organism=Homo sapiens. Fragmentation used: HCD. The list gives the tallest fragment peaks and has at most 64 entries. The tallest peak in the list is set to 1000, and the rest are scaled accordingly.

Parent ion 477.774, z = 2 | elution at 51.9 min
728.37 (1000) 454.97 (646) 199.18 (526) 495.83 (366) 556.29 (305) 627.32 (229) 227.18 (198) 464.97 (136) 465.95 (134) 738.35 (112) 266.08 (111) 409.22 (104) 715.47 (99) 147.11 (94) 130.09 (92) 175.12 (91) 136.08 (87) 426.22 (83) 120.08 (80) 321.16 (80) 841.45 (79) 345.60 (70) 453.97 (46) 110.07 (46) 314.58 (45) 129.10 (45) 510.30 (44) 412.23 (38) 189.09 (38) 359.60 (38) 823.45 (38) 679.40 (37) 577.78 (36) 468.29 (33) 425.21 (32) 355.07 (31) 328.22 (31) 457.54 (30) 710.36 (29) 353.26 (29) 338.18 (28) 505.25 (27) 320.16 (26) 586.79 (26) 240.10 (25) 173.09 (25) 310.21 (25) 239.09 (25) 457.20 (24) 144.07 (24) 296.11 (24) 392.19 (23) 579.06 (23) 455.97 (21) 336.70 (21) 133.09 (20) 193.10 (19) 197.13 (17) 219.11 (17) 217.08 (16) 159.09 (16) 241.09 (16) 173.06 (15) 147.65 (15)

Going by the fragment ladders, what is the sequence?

The precursor has m/z 477.774 and charge 2+, which gives a neutral mass of 953.533 Da.

From the C-terminus, the y series, with water plus one proton (19.018) as its origin:
y1 175.12: +156.10 = R
y2 338.18: +163.06 = Y
y3 409.22: +71.04 = A
y4 556.29: +147.07 = F
y5 627.32: +71.03 = A
y6 728.37: +101.05 = T
y7 841.45: +113.08 = L/I
What remains between the final y ion and the whole peptide (MH+)? 113.09 = L/I

b ions in order from the N-terminus, measured from a proton (1.007):
b2 227.18: +226.17 = possibly L/I + L/I
b3 328.22: +101.04 = T

The peptide that matches is LLTAFAYR, with a calculated mass of 953.533 Da. The steps do not tell L from I, so the letters chosen there are not shown by the ladders.

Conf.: firm
Peak identities:
  175.12 y1
  338.18 y2
  409.22 y3
  556.29 y4
  627.32 y5
  728.37 y6
  841.45 y7
  227.18 b2
  328.22 b3
  321.16 y2-NH3
  710.36 y6-H2O
  823.45 y7-H2O
  412.23 y7-H2O++
  310.21 b3-H2O
  199.18 a2
  173.09 int TA
  219.11 int AF
  320.16 int TAF
  120.08 imm F
  136.08 imm Y